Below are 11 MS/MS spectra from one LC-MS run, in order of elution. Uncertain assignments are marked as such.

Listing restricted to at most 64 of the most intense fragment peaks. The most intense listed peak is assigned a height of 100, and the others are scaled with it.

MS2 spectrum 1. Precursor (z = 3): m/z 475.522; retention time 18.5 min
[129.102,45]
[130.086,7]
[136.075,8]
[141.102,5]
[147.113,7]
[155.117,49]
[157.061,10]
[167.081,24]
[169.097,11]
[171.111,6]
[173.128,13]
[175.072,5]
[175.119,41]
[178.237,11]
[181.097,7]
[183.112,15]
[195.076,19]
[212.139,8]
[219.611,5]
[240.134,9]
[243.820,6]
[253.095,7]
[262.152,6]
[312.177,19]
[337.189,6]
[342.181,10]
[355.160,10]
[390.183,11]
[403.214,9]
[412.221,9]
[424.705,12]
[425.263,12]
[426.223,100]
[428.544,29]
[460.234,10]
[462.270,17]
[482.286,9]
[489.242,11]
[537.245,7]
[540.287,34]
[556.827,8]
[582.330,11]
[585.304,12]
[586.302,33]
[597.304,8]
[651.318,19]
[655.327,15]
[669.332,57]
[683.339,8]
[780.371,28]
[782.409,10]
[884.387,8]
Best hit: SDGS(ph)LDDGDGIHR at M+1 (tentative, 45%); or S(ph)DGSLDDGDGIHR at M+1 (tentative, 40%)
These differ only in where the modification sits.
Identified fragments for the leading candidate:
  175.072 a2
  175.119 y1
  312.177 y2
  425.263 y3
  482.286 y4
  597.304 y5
  884.387 y8

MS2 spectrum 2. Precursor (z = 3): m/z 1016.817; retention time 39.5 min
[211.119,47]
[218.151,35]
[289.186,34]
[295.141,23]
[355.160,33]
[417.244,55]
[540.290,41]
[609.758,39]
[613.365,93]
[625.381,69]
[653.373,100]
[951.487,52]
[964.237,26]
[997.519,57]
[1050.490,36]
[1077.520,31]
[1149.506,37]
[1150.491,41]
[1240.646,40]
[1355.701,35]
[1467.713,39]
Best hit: ARPSQLPEQSSSAQQNGSVSDIS(ph)PVQAAK at M+1 (leaning, 75%); or ARPSQLPEQSSSAQQNGSVS(ph)DISPVQAAK at M+1 (doubtful, 15%)
These differ only in where the modification sits.
Identified fragments for the leading candidate:
  211.119 b2-NH3
  218.151 y2
  289.186 y3
  355.160 internal-PEQ
  417.244 y4
  540.290 b5
  613.365 y6
  653.373 b6
  997.519 y10-H3PO4
  1077.520 b10-NH3
  1149.506 y22 2+
  1240.646 y13-H3PO4
  1467.713 b14

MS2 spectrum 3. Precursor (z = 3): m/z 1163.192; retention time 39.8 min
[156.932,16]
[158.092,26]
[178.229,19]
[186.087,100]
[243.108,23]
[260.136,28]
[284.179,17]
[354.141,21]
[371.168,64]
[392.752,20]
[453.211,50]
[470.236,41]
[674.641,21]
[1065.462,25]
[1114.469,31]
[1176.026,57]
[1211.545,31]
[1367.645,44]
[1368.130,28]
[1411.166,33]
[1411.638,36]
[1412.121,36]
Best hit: NAGQVVSPQSAPAC(cam)AENKN(deam)DVS(ph)RENSTVDFSK (doubtful, 20%); or NAGQVVSPQSAPAC(cam)AEN(deam)KNDVS(ph)RENSTVDFSK (doubtful, 15%); or NAGQVVSPQSAPAC(cam)AENKNDVS(ph)REN(deam)STVDFSK (doubtful, 15%); or NAGQVVS(ph)PQSAPAC(cam)AENKNDVSRENSTVDFSK at M+1 (doubtful, 10%)
Identified fragments for the leading candidate:
  158.092 a2
  186.087 b2
  243.108 b3
  354.141 b4-NH3
  371.168 b4
  453.211 b5-NH3
  470.236 b5
  1176.026 y21-H3PO4 2+
  1211.545 y22-H3PO4 2+
  1367.645 b14

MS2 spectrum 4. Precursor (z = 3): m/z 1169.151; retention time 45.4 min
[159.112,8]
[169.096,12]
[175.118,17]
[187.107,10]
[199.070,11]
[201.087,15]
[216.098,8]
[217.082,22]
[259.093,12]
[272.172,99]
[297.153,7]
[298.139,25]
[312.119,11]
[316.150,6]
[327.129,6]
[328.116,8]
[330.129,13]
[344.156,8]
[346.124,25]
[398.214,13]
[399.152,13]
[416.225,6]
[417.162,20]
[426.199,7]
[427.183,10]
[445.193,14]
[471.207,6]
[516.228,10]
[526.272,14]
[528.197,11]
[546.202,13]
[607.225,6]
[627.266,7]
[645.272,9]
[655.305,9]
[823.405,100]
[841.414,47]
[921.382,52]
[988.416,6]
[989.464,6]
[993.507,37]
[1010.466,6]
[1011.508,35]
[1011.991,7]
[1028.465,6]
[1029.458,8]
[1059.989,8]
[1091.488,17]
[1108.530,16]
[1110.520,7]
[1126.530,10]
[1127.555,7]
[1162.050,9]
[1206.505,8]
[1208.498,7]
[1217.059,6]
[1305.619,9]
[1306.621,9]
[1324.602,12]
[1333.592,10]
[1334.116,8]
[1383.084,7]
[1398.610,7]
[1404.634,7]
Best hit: VSEEAESQQWDTSKGDQVS(ph)QNGLPAEQGS(ph)PR at M+1 (leaning, 80%); or VSEEAESQQWDTS(ph)KGDQVSQNGLPAEQGS(ph)PR at M+1 (doubtful, 5%)
These differ only in where the modification sits.
Identified fragments for the leading candidate:
  159.112 a2
  169.096 b2-H2O
  175.118 y1
  187.107 b2
  199.070 internal-SE-H2O
  201.087 internal-EA
  216.098 internal-SQ
  217.082 internal-SE
  259.093 internal-EE
  272.172 y2
  298.139 b3-H2O
  312.119 internal-EEA-H2O
  316.150 b3
  328.116 internal-SEE-H2O
  330.129 internal-EEA
  344.156 internal-SQQ
  346.124 internal-SEE
  398.214 y4-H3PO4
  417.162 internal-SEEA
  426.199 internal-PAEQ
  427.183 b4-H2O
  445.193 b4
  516.228 b5
  526.272 y5-H3PO4
  607.225 y5-NH3
  627.266 b6-H2O
  645.272 b6
  823.405 y8-H3PO4
  921.382 y8
  988.416 b9
  993.507 y10-H3PO4
  1091.488 y10
  1333.592 y12

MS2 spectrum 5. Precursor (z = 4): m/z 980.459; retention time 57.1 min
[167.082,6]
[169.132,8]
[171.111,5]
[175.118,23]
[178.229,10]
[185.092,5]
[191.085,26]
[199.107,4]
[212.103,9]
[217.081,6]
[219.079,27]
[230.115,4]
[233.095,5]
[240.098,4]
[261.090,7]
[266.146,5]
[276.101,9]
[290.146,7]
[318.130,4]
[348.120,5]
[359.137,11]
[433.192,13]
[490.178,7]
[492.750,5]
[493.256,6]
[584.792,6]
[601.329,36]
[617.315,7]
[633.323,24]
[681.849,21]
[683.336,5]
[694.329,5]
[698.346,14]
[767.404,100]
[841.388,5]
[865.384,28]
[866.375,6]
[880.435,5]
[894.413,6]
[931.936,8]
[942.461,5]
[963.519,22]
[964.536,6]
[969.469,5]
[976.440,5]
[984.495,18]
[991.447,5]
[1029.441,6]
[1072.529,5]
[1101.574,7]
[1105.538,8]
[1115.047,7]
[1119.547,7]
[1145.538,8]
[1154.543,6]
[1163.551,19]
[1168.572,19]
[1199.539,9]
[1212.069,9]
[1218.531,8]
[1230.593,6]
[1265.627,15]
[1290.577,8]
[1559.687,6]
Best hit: no peptide assigned

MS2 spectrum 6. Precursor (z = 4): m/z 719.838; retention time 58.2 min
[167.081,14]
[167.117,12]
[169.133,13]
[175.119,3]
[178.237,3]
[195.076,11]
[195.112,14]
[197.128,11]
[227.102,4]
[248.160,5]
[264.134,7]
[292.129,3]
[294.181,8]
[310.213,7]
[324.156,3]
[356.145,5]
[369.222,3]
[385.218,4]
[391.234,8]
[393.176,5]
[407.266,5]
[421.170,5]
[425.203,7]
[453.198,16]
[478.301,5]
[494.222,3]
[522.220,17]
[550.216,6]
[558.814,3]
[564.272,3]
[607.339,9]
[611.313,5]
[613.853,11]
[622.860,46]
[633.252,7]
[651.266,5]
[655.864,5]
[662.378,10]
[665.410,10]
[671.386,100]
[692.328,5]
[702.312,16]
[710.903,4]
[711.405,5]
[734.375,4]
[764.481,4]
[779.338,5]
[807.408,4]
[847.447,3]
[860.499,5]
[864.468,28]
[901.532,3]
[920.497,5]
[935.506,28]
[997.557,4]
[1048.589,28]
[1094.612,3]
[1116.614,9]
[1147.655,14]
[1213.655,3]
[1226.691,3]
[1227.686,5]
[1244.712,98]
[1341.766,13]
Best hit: unidentified

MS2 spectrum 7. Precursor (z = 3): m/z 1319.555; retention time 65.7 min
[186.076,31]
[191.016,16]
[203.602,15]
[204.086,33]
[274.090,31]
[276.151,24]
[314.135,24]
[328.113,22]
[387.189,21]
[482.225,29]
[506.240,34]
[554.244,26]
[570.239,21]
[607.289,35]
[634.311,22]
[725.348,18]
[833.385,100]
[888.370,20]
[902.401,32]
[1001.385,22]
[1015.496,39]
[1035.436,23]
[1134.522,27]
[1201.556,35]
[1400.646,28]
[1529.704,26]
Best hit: APSPEPPTEEVAAETNST(ph)PDDLEAQDALS(ph)PETTEEK at M+1 (tentative, 55%); or APSPEPPTEEVAAETNS(ph)TPDDLEAQDALS(ph)PETTEEK at M+1 (doubtful, 20%); or APSPEPPTEEVAAET(ph)NSTPDDLEAQDALS(ph)PETTEEK at M+1 (doubtful, 10%)
These differ only in where the modification sits.
Identified fragments for the leading candidate:
  276.151 y2
  314.135 internal-SPE
  328.113 internal-PDD
  387.189 y3-H2O
  482.225 b5
  506.240 y4
  554.244 internal-PPTEE
  570.239 internal-PDDLE
  607.289 y5
  833.385 y7
  902.401 y8-H3PO4
  1015.496 y9-H3PO4
  1035.436 b10
  1134.522 b11
  1201.556 y11-H3PO4
  1400.646 y13-H3PO4
  1529.704 y14-H3PO4

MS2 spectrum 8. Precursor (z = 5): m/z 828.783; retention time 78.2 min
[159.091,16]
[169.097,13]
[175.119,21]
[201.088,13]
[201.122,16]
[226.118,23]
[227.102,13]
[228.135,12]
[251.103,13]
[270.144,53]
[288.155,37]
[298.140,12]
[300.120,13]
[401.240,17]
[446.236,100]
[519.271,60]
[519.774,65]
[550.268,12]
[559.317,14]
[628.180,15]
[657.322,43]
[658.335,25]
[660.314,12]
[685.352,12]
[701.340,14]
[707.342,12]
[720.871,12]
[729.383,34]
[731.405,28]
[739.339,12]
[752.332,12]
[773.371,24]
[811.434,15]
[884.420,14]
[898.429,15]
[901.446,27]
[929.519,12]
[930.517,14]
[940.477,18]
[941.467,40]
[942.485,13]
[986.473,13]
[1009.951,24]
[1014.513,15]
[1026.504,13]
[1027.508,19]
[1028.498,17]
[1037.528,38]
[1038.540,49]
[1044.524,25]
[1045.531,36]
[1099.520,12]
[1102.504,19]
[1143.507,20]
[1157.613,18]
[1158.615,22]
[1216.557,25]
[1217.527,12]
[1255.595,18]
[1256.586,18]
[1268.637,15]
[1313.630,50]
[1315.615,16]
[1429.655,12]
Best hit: QSPDHPTLGASVLHITENGPTEVDY(ph)SPSDIQDSSLSHK at M+1 (doubtful, 30%); or QS(ph)PDHPTLGASVLHITENGPTEVDYSPSDIQDSSLSHK at M+1 (doubtful, 20%)
These differ only in where the modification sits.
Identified fragments for the leading candidate:
  657.322 y12 2+
  720.871 b14 2+
  773.371 y7
  884.420 y8-NH3
  901.446 y8
  940.477 b18-H2O 2+
  986.473 b10-H2O
  1014.513 y9
  1026.504 b20 2+
  1216.557 y11
  1313.630 y12

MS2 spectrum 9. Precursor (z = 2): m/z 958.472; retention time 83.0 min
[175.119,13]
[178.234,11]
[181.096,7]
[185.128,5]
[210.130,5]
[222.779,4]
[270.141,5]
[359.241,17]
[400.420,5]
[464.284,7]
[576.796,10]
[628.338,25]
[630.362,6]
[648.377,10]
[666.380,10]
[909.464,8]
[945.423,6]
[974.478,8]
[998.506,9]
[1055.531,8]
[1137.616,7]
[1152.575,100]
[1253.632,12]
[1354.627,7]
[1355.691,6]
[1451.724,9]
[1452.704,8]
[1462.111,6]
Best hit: LAIS(ph)PTTPGPSWPGDALR (confident, 98%)
Identified fragments:
  175.119 y1
  185.128 b2
  359.241 y3
  464.284 b5-H3PO4
  576.796 y11 2+
  628.338 y6
  666.380 b7-H3PO4
  909.464 precursor-H3PO4 2+
  998.506 y9
  1055.531 y10
  1152.575 y11
  1253.632 y12
  1451.724 y14

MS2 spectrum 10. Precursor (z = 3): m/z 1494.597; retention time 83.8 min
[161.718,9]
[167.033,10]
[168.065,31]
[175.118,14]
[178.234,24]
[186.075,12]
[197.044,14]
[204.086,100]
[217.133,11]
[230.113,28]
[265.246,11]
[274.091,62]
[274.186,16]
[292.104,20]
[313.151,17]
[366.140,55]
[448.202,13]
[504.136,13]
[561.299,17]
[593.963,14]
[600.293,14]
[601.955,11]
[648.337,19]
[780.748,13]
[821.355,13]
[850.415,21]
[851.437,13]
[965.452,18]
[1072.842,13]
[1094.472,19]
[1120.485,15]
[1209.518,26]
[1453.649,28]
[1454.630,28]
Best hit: TQTYPTDWSDDESNNPFSSTDANGDS(ph)NPFDEDTTSGTEVR at M+2 (doubtful, 10%); or TQT(ph)YPTDWSDDESNNPFSSTDANGDSNPFDEDTTSGTEVR at M+2 (doubtful, 10%); or TQTYPTDWS(ph)DDESNNPFSSTDANGDSNPFDEDTTSGTEVR at M+2 (doubtful, 5%); or TQTYPT(ph)DWSDDESNNPFSSTDANGDSNPFDEDTTSGTEVR at M+2 (doubtful, 5%)
These differ only in where the modification sits.
Identified fragments for the leading candidate:
  175.118 y1
  230.113 b2
  274.186 y2
  313.151 b3-H2O
  561.299 y5
  648.337 y6
  850.415 y8
  965.452 y9
  1209.518 y11
  1453.649 y13

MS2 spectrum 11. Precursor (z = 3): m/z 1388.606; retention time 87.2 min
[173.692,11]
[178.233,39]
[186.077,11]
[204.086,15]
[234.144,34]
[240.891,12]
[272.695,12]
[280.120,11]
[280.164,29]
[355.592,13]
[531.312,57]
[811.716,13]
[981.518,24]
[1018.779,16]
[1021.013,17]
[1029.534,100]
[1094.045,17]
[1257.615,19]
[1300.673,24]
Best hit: AGS(ph)PLC(cam)NSNLQDS(ph)EEDVEPPSYHLFREDATLPSLSK at M+1 (doubtful, 25%); or AGS(ph)PLC(cam)NS(ph)NLQDSEEDVEPPSYHLFREDATLPSLSK at M+1 (doubtful, 20%); or AGSPLC(cam)NS(ph)NLQDS(ph)EEDVEPPSYHLFREDATLPSLSK at M+1 (doubtful, 5%)
These differ only in where the modification sits.
Identified fragments for the leading candidate:
  234.144 y2
  531.312 y5
  1021.013 y18-NH3 2+
  1029.534 y18 2+
  1094.045 y19 2+

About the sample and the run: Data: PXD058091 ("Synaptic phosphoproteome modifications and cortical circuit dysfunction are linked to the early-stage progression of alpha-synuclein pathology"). Species: Mus musculus. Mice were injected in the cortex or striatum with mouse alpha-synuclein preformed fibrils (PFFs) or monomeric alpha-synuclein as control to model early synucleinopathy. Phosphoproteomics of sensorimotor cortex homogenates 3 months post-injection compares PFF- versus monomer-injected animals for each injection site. The sample: strain: C57; material: sensorimotor cortex homogenate; treatment: alpha-synuclein preformed fibrils; time: 3 months post-injection; extract: phosphopeptide enrichment (PolyMAC). The proteins had been digested by trypsin. Run on Orbitrap Fusion Lumos, fragmented with HCD.